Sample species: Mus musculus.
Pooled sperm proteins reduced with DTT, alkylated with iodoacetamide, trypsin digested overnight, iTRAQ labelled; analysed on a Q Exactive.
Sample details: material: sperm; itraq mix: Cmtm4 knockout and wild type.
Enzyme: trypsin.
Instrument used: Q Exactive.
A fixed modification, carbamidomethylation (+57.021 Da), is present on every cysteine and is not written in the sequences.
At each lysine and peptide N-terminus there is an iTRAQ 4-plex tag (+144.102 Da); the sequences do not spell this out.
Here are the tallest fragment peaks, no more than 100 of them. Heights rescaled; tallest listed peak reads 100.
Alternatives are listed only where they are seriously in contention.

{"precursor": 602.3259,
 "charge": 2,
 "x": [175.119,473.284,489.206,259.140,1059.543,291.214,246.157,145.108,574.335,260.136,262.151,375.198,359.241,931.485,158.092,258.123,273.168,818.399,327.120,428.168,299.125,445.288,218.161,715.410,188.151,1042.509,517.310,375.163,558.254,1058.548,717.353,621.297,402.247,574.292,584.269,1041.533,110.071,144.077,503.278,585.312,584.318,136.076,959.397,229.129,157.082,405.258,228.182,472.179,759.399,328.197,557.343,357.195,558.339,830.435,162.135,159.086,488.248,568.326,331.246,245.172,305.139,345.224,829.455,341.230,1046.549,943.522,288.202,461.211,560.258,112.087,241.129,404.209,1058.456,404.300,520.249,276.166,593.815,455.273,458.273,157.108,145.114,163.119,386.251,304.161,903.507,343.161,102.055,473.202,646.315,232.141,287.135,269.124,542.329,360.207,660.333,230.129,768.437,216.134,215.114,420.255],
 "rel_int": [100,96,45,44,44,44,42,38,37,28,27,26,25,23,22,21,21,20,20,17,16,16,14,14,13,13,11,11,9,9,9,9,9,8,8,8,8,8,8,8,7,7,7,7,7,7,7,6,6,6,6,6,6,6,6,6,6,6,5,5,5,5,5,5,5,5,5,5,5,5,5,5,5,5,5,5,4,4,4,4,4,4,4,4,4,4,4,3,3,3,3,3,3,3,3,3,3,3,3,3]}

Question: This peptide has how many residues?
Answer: A total of 10 residues.

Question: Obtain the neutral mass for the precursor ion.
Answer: Neutral mass: 1202.637 Da; formula: (m/z − 1.00728) × 2.

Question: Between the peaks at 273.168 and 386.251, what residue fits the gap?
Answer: A residue mass of 113.084, that of leucine or isoleucine (L/I), matches the observed gap of 113.083.

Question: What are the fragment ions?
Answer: imm(E) at 102.06, imm(R-NH3) at 112.09, intact tag at 145.11, y1-H2O at 157.11, y1-NH3 at 158.09, y1 at 175.12, a1 at 245.17, b1 at 273.17, y2-NH3 at 287.14, y2 at 304.16, internal GGLD at 343.16, y3 at 375.20, b2 at 386.25, y4-NH3 at 473.20, b5-NH3 at 584.32, precursor-NH3++ at 593.82, y6 at 660.33, y7 at 717.35, y8 at 818.40, b7 at 829.46, y9 at 931.49

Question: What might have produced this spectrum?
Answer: QLTGGLDAER (99%)

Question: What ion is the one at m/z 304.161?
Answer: Ion: y2. m/z: 304.161. Corresponds to the last 2 residues (ER), charge 1+.

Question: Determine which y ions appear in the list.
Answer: y1, y2, y3, y6, y7, y8 and y9.

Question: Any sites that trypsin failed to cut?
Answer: No missed sites.

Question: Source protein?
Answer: Eukaryotic translation initiation factor 4 gamma 3 (Eif4g3, Q80XI3), residues 1173 to 1182.